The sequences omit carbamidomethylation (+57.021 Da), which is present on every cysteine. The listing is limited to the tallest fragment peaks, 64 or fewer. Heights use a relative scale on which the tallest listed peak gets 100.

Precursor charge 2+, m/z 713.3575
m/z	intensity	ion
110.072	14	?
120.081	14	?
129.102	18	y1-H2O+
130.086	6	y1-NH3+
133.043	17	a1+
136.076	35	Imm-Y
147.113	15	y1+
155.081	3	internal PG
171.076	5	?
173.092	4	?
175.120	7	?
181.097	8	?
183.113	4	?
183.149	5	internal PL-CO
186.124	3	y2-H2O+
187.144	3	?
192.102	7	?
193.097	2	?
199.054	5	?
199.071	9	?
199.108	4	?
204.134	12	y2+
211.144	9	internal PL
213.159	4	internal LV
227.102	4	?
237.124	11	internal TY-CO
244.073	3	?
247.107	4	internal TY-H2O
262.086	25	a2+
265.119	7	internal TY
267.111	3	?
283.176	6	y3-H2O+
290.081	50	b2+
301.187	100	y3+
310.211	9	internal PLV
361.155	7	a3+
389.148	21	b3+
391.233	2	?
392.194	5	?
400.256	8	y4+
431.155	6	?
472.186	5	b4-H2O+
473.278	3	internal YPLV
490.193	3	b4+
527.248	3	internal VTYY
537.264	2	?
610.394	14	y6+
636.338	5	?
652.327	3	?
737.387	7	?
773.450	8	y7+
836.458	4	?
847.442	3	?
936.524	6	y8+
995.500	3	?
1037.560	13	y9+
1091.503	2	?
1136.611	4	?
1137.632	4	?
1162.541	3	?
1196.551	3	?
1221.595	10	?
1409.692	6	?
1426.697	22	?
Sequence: CEVTYYPLVPGK - 99%
Calculated monoisotopic mass: 1424.7010 Da
Mass error: -0.4 ppm
Matched intensity: 69%
Bonds covered: 9 of 11
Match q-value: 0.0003
Species: Nematostella vectensis
Observed mass: 1424.700 Da

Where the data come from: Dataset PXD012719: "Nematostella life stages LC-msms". Source species: Nematostella vectensis. Protease: trypsin. The spectra were recorded on Q Exactive. Multiply charged fragments may be listed at their singly charged m/z, since the data were charge-deconvoluted.